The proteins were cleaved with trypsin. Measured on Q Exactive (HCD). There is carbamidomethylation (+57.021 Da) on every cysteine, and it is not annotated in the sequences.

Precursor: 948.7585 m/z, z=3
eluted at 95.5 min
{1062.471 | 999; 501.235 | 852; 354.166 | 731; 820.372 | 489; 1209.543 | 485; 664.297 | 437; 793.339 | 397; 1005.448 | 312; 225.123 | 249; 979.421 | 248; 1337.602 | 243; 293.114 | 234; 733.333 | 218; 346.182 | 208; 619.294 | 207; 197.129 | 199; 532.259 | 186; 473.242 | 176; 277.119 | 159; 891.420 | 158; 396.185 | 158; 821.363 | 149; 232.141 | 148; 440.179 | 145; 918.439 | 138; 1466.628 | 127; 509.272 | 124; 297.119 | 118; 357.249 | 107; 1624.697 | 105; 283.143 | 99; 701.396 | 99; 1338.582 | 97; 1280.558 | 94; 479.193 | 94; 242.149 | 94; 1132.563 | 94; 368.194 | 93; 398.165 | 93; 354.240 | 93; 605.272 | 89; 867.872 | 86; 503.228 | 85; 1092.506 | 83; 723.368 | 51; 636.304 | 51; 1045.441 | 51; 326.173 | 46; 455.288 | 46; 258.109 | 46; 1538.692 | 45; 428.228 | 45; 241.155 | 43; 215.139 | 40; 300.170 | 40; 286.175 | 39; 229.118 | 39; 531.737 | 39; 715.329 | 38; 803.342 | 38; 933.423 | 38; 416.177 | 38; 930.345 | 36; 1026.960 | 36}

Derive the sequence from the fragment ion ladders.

Charge 3+ and m/z 948.7585 put the neutral mass of the precursor at 2843.254 Da.

Reading the y ions from the C-terminus, with water plus a proton (19.018) as the start:
y2 232.141: +213.123 = a gap that could be G + R, or N + V
y3 346.182: +114.041 = N
y4 532.259: +186.077 = W
y5 619.294: +87.035 = S
y6 733.333: +114.039 = N
y7 820.372: +87.039 = S
y8 891.420: +71.048 = A
y ion 1005.448: +114.028 = a gap consistent with N, or G + G
y ion 1062.471: +57.023 = G
y ion 1209.543: +147.072 = F
y ion 1337.602: +128.059 = a gap that could be Q, or A + G
y ion 1466.628: +129.026 = E
y ion 1624.697: +158.069 = a gap that could be A + S, or G + T
Difference between MH+ and the last y ion: 1219.56 = a gap of unknown composition

b series | from N-terminus | start H+ (1.007):
b ion 225.123: +224.116 = a gap of unknown composition
b ion 354.166: +129.043 = E
b ion 501.235: +147.069 = F
b ion 664.297: +163.062 = Y
b ion 793.339: +129.042 = E
b ion 979.421: +186.082 = W
b ion 1092.506: +113.085 = L/I

Across the two ladders, b 1092.506 to the complement of y 1624.697: 128.07 = Q

These singly charged ions give only part of the sequence: {224.116}EFYEWLQ{158.069}E{128.059}FG{114.028}ASNSWN{213.123}. L = Leu or Ile.

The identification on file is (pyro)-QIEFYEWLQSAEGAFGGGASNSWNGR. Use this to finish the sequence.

The gap of 224.116 is (pyro)-QI, calculated 224.116.
The gap of 158.069 is SA, calculated 158.069.
The gap of 128.059 is GA, calculated 128.059.
The gap of 114.028 is GG, calculated 114.043.
The gap of 213.123 is GR, calculated 213.123.
Total: 2843.258 Da calculated, 2843.254 Da from the precursor.

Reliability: confident, 99%
Annotated peaks:
  232.141 y2
  346.182 y3
  532.259 y4
  619.294 y5
  733.333 y6
  820.372 y7
  891.420 y8
  1005.448 y10
  503.228 y10^2
  1062.471 y11
  531.737 y11^2
  1209.543 y12
  605.272 y12^2
  1280.558 y13
  1337.602 y14
  1466.628 y15
  1624.697 y17
  933.423 y19^2
  225.123 b2
  354.166 b3
  501.235 b4
  664.297 b5
  793.339 b6
  979.421 b7
  1092.506 b8
  715.329 y6-H2O
  803.342 y7-NH3
  1045.441 y11-NH3
  867.872 y18-H2O^2
  197.129 a2
  326.173 a3
  473.242 a4
  636.304 a5
  242.149 LQ internal
  258.109 AEG internal
  277.119 EF internal
  293.114 YE internal
  300.170 WL internal
  416.177 QSAE internal
  428.228 WLQ internal
  440.179 EFY internal
  479.193 YEW internal